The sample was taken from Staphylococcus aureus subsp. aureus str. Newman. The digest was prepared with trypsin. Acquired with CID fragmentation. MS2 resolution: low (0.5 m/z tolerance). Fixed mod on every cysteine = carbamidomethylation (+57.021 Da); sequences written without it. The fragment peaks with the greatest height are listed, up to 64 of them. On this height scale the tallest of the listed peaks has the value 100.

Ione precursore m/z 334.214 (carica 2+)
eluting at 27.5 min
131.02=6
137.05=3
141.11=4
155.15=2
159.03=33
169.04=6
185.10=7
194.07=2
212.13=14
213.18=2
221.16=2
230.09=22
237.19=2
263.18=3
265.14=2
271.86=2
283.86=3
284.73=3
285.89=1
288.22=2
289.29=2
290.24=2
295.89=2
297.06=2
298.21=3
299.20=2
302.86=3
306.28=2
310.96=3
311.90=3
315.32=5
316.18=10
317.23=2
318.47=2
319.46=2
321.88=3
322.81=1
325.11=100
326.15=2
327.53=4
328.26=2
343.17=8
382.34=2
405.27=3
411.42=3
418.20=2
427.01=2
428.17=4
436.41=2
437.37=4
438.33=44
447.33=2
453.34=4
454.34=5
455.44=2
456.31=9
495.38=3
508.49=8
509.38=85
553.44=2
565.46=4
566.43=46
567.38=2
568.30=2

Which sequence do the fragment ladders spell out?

The uncharged mass of the precursor at m/z 334.214 (2+) is 666.413 Da.

Take water plus a proton (19.018) as the start and read the y series from the C-terminus:
y? 155.15: +136.13 = a stretch of undetermined residues
y? 438.33: +283.18 = perhaps P + W (order unknown)
y? 509.38: +71.05 = A
y? 566.43: +57.05 = G
The gap from the last y ion to the whole peptide (MH+) is 100.99, which corresponds to T

From the N-terminus, the b series, with one proton (1.007) as its origin:
b2 159.03: +158.02 = perhaps A + S, or G + T (order unknown)
b3 230.09: +71.06 = A
b4 343.17: +113.08 = L/I
b5 456.31: +113.14 = L/I
Gap between the last b ion and the whole peptide (MH+, less water): 193.10 = a stretch of undetermined residues

Between the cleavages of b 456.31 and y 155.15, by the precursor mass: 56.97 = G

Sequence with mass gaps: TGALLG{136.13}. Any L could be I.

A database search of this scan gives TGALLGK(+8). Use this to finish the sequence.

Gap 136.13 -> K(+8) (136.109)
Whole peptide: calculated 666.416 Da, measured 666.413.

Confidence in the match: 0.99
Annotated peaks:
m/z 131.02: a(2)
m/z 137.05: y(1)-H2O
m/z 141.11: b(2)-H2O
m/z 155.15: y(1)
m/z 159.03: b(2)
m/z 212.13: y(2) or b(3)-H2O
m/z 230.09: b(3)
m/z 343.17: b(4)
m/z 438.33: y(4)
m/z 456.31: b(5)
m/z 509.38: y(5)
m/z 566.43: y(6)
m/z 567.38: y(6) iso1